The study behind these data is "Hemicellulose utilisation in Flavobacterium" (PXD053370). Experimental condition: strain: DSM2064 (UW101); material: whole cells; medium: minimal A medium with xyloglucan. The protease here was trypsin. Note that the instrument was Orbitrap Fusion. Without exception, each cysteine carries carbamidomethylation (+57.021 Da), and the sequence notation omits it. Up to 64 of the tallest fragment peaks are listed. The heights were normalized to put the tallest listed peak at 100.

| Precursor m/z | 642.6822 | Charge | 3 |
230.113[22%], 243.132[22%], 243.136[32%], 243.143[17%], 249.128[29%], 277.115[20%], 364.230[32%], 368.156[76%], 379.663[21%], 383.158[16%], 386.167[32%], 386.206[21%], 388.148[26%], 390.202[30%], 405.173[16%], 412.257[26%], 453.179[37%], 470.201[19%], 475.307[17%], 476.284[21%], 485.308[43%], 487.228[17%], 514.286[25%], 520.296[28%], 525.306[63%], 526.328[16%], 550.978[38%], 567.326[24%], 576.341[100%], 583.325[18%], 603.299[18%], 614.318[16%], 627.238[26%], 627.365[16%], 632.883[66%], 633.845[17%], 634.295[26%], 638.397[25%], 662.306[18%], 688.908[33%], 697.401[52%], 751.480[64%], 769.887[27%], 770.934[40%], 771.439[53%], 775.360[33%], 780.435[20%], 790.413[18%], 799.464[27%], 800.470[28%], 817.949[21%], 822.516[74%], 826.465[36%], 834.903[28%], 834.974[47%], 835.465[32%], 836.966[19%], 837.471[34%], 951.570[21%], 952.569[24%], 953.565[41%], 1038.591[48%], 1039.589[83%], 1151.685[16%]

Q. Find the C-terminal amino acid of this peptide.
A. Residue: lysine (K).

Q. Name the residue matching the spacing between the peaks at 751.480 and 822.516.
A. Observed 71.036, residue mass 71.037, matched to alanine (A).

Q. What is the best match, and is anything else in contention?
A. EQQFEILSEAIIHLAGK [very high]

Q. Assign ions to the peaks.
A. a_2 = 230.11, internal EI = 243.13, internal FE = 277.12, internal IIH = 364.23, b_3-H2O = 368.16, b_3 = 386.17, internal FEI = 390.20, internal QFE = 405.17, y_9 2+ = 476.28, y_5 = 525.31, y_11-H2O 2+ = 567.33, y_11 2+ = 576.34, y_12 2+ = 632.88, y_6 = 638.40, y_13 2+ = 697.40, y_7 = 751.48, b_13 2+ = 769.89, y_14 2+ = 770.93, y_14 2+ isotope = 771.44, b_6 = 775.36, y_8 = 822.52, y_15-NH3 2+ = 826.47, y_15 2+ = 834.97, y_9 = 951.57, y_9 isotope = 952.57, y_10 = 1038.59, y_11 = 1151.69

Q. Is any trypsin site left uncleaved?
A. It has none.

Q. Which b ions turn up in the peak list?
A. b3, b6 and b13.